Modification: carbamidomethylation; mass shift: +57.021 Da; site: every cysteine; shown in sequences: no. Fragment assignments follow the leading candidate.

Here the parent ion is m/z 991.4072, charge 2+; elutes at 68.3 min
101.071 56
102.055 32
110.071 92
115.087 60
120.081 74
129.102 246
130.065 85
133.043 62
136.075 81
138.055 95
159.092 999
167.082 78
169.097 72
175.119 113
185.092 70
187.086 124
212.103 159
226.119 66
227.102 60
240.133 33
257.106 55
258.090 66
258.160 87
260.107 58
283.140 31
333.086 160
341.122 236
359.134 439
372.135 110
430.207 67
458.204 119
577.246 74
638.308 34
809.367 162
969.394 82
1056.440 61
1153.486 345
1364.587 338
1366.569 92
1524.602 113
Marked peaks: y1 = 175.119, y5 = 638.308, y7 = 809.367, y8 = 969.394, y9 = 1056.440, y10 = 1153.486, y10²⁺ = 577.246, y12 = 1364.587, y13 = 1524.602, b3 = 359.134, b4 = 458.204, b3-H2O = 341.122, a4 = 430.207, PS-H2O internal = 167.082, PS internal = 185.092, PN internal = 212.103, CP internal = 258.090, VC internal = 260.107, CPN internal = 372.135, Imm-F = 120.081, Imm-C(cam) = 133.043, Imm-W = 159.092
Proposed peptide: GDWVCPNPSCGNMNFAR [99%]
Molecular formula: C82H120N26O26S3
Monoisotopic mass: 1980.8029 Da
Error: -1.6 ppm
Intensity explained: 72%
Neutral mass: 1980.800 Da

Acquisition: The sample material stems from Homo sapiens. Sample details: material: primary macrophages; treatment: uninfected; time: 6 h; extract: phosphopeptide enrichment (iron affinity); method: Q Exactive positive DDA top10 HCD, 110 min gradient. Fragmentation by HCD.